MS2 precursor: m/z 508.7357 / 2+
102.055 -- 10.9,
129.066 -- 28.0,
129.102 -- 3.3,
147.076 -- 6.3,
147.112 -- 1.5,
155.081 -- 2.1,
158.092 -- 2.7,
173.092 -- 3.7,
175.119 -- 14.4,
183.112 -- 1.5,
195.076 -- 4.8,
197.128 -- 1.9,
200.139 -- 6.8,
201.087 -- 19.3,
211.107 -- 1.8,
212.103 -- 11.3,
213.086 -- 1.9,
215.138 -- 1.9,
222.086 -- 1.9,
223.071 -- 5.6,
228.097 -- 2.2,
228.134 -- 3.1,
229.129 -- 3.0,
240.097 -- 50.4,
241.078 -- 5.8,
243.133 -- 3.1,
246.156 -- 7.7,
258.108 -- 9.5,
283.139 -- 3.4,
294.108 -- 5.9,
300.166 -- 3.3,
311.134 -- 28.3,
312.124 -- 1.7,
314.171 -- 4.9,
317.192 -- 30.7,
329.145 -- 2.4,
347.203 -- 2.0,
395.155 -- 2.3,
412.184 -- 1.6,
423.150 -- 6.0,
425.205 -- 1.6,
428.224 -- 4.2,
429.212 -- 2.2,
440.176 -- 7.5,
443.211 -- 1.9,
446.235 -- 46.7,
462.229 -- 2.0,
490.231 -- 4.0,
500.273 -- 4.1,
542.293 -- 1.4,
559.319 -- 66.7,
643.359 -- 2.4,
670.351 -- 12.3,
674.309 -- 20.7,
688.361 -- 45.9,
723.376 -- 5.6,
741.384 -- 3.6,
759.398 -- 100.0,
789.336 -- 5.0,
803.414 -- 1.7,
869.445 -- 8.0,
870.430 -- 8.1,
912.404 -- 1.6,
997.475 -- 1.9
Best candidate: NLDPDDTAR [90%]
Error: -0.2 ppm
Cleavages seen: 6 of 8
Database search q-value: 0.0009
Fragment annotation: [(158.092, "y1-NH3"), (175.119, "y1"), (200.139, "a2"), (211.107, "b2-NH3"), (228.134, "b2"), (229.129, "y2-NH3"), (246.156, "y2"), (329.145, "y6-NH3++"), (347.203, "y3"), (462.229, "y4"), (674.309, "y6"), (789.336, "y7")]

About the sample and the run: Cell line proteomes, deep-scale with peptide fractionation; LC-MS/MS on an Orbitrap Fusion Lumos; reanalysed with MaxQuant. Digestion enzyme: trypsin. The instrument in this experiment was Orbitrap Fusion Lumos.